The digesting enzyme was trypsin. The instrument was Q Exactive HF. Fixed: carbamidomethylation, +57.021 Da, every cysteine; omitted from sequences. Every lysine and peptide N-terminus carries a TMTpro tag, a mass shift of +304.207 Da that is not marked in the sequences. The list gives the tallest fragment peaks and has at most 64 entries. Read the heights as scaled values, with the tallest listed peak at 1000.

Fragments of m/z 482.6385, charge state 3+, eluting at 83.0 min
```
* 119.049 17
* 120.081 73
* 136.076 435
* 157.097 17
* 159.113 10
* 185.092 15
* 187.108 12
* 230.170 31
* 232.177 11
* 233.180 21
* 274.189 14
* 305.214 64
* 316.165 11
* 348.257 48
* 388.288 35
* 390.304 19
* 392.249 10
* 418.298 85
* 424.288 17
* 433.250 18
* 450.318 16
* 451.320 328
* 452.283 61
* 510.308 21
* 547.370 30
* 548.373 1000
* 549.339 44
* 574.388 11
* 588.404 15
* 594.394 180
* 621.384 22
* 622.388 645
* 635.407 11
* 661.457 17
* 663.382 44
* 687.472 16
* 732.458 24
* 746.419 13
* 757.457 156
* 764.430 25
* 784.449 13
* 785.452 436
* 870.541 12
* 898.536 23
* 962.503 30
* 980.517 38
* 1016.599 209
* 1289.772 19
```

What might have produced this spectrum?
FGLYLPK
Reliability: very strong, 98%
Not ruled out: nothing close

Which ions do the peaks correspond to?
y2 at 548.373 | b3 at 622.388 | b4 at 785.452 | imm Y at 136.076 | y1 at 451.320 | a3 at 594.394 | a4 at 757.457 | imm F at 120.081 | intact tag at 305.214 | b1 at 452.283 | b5 at 898.536 | y3 at 661.457 | a1 at 424.288 | a5 at 870.541

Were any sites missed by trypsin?
Missed sites: 0.

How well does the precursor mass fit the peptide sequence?
-0.2 ppm, based on a calculated m/z of 482.6386.

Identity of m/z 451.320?
The peak at m/z 451.320 is assigned to y1, which represents the last residue (K), charge 1+.